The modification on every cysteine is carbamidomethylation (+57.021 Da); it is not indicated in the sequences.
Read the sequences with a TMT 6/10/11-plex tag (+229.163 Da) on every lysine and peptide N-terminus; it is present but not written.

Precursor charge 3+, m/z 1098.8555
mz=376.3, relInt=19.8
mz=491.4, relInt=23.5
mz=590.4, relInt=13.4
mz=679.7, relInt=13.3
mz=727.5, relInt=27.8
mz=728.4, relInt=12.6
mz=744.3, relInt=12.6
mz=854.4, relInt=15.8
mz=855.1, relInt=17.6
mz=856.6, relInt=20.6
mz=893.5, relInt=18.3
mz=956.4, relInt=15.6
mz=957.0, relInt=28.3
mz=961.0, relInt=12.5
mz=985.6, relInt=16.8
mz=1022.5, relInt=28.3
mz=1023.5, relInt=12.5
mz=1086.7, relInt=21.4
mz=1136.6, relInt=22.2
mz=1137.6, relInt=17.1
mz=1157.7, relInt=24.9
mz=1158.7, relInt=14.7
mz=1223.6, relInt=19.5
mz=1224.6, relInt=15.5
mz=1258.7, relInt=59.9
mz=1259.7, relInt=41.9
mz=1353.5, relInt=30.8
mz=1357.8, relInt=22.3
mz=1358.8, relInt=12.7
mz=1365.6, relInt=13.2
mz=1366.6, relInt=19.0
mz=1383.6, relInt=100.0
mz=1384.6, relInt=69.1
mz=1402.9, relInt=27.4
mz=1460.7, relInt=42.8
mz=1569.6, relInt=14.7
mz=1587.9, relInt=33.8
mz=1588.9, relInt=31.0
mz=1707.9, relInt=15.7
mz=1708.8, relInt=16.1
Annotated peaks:
376.3 y1
491.4 y2
590.4 y3
679.7 y10(2+)
727.5 y4
728.4 y4 isotope
854.4 b13(2+)
856.6 y5
893.5 b6
985.6 y6
1022.5 b7
1023.5 b7 isotope
1086.7 y7
1136.6 b8
1137.6 b8 isotope
1157.7 y8
1158.7 y8 isotope
1223.6 b9
1224.6 b9 isotope
1258.7 y9
1259.7 y9 isotope
1353.5 b22(2+)
1357.8 y10
1358.8 y10 isotope
1365.6 b10-H2O
1383.6 b10
1384.6 b10 isotope
1402.9 b23(2+)
1587.9 y12
1588.9 y12 isotope
1707.9 b13
1708.8 b13 isotope
Peptide: TTNESMENSCPQVTEVTATEEHVDK, probability 0.99
Modified residues: only the fixed ones; Calculated monoisotopic mass: 3293.5433 Da; Mass error: +0.4 ppm; Explained intensity: 84%; Cleavages seen: 16 of 24; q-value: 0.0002; Taxon: Homo sapiens; Observed mass: 3293.545 Da; Stretches of unproven order: T1-M6, P11-V13, T14-E15

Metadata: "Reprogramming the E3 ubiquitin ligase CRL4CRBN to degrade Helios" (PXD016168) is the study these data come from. Origin (species): Homo sapiens. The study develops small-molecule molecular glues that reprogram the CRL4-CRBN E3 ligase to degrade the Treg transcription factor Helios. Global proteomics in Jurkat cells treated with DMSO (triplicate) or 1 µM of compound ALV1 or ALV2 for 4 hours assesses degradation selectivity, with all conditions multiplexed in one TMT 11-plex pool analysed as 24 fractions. Experimental condition: run type: fraction series; strain: Jurkat; material: cells; health: T-cell acute lymphoblastic leukemia cell line; time: 4 hours; tmt channels: vehicle (DMSO) x3, ALV1 1 µM, ALV2 1 µM; fraction: 23. Protein digestion was performed with trypsin. Note that the data were acquired on Orbitrap Fusion Lumos with CID fragmentation. Fragment m/z values are accurate only to about 0.5.